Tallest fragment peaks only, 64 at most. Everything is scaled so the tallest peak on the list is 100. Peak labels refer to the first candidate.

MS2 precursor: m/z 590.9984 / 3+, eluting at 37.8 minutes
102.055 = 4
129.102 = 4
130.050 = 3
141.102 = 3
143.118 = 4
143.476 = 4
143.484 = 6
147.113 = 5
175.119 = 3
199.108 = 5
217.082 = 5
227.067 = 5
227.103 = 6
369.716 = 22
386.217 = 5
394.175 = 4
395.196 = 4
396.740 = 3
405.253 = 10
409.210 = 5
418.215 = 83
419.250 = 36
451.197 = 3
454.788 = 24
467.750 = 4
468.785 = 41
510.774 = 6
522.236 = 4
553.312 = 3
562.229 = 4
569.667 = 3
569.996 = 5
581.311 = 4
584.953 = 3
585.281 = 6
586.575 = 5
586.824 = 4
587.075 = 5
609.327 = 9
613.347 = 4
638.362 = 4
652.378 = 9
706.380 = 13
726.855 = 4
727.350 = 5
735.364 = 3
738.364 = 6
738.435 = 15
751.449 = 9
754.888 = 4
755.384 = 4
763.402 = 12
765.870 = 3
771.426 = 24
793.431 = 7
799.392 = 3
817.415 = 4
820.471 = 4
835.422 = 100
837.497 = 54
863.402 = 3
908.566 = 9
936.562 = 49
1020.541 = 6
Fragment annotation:
102.055	immonium E
129.102	y1-H2O
141.102	b2-H2O²⁺
147.113	y1
199.108	int(PE-CO)
227.103	int(PE)
369.716	b6²⁺
386.217	y7-CH4SO²⁺
395.196	y3
409.210	y7-H2O²⁺
418.215	y7²⁺
419.250	b7²⁺
467.750	y8²⁺
468.785	b8²⁺
569.667	precursor-CH4SO³⁺
569.996	precursor-CH4SO³⁺+i
609.327	y5
738.364	y6
771.426	y7-CH4SO
793.431	y14²⁺
817.415	y7-H2O
820.471	b7-NH3
835.422	y7
837.497	b7
908.566	a8
936.562	b8
Peptide: K[Carbamidomethyl]IRPADVVPETIM[Oxidation]TK - tentative, 55% or [Carbamidomethyl]-KIRPADVVPETIM[Oxidation]TK - speculative, 30%
Localization is not certain.
From protein: Condensin complex subunit dpy-26 (dpy-26, G5EGE9); Protein positions: 39-53; Measured neutral mass: 1769.973 Da

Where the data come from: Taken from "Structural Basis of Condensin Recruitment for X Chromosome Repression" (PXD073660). Species of origin: Caenorhabditis elegans. Conditions of this sample: treatment: BS3 cross-linking; dose: 0.5 mM BS3; extract: in-gel trypsin digest of cross-linked bands. Proteolysis: trypsin. Instrument used: Orbitrap Ascend.